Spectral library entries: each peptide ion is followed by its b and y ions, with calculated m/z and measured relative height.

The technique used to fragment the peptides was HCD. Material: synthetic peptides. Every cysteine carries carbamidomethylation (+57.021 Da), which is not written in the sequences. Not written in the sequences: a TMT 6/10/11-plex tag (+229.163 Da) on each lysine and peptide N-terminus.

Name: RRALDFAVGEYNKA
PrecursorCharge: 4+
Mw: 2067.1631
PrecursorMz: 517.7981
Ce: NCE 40
peakList:
  271.690: 20  # b2^2
  281.182: 90  # y3^2
  330.201: 20  # b6^3
  353.880: 70  # b7^3
  363.750: 40  # b4^2
  386.271: 80  # b1
  405.910: 40  # b9^3
  421.264: 999  # b5^2
  447.313: 490  # y2
  448.924: 20  # b10^3
  494.798: 310  # b6^2
  530.317: 679  # b7^2
  561.356: 500  # y3
  579.851: 250  # b8^2
  608.362: 579  # b9^2
  660.379: 30  # b13^3
  672.883: 849  # b10^2
  724.419: 90  # y4
  754.415: 60  # b11^2
  811.436: 20  # b12^2
  841.521: 30  # b5

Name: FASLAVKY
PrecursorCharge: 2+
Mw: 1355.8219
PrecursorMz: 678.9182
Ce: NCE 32
peakList:
  182.081: 50  # y1
  377.239: 609  # b1
  448.276: 500  # b2
  535.308: 470  # b3
  539.339: 659  # y2
  588.381: 999  # b7^2
  638.407: 470  # y3
  648.392: 519  # b4
  709.445: 639  # y4
  719.429: 809  # b5
  818.497: 569  # b6
  822.529: 300  # y5
  909.561: 579  # y6
  980.598: 729  # y7

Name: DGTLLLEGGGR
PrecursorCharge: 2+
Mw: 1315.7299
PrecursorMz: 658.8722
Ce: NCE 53
peakList:
  175.119: 450  # y1
  232.140: 70  # y2
  289.162: 70  # y3
  345.197: 410  # b1
  346.183: 589  # y4
  402.219: 290  # b2
  503.266: 999  # b3
  616.350: 529  # b4
  729.434: 130  # b5
  814.478: 20  # y8
  842.518: 10  # b6
  972.547: 40  # y10

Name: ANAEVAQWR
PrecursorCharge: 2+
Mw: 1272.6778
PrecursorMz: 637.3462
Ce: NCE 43
peakList:
  175.119: 829  # y1
  301.207: 330  # b1
  361.198: 180  # y2
  415.250: 350  # b2
  486.287: 340  # b3
  489.257: 60  # y3
  560.294: 100  # y4
  615.330: 999  # b4
  659.362: 190  # y5
  714.398: 360  # b5
  785.435: 210  # b6
  788.405: 30  # y6
  859.442: 50  # y7
  913.494: 60  # b7
  973.485: 50  # y8

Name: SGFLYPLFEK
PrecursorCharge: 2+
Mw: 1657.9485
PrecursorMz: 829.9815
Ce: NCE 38
peakList:
  317.202: 270  # b1
  374.224: 380  # b2
  376.276: 699  # y1
  431.765: 20  # y5^2
  505.318: 300  # y2
  521.292: 999  # b3
  634.376: 939  # b4
  652.387: 310  # y3
  765.471: 80  # y4
  797.440: 579  # b5
  862.524: 789  # y5
  894.492: 30  # b6
  1007.576: 80  # b7
  1025.587: 170  # y6
  1138.671: 50  # y7
  1154.645: 30  # b8
  1283.687: 30  # b9
  1285.739: 10  # y8
  1342.761: 20  # y9

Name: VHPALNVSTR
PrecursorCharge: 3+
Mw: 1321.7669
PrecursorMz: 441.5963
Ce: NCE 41
peakList:
  175.119: 170  # y1
  233.652: 110  # b2^2
  276.167: 30  # y2
  282.179: 110  # b3^2
  317.697: 80  # b4^2
  329.239: 609  # b1
  363.199: 110  # y3
  374.239: 10  # b5^2
  462.267: 90  # y4
  466.298: 999  # b2
  563.350: 10  # b3
  576.310: 200  # y5
  634.387: 20  # b4
  689.394: 200  # y6
  760.431: 150  # y7
  857.484: 30  # y8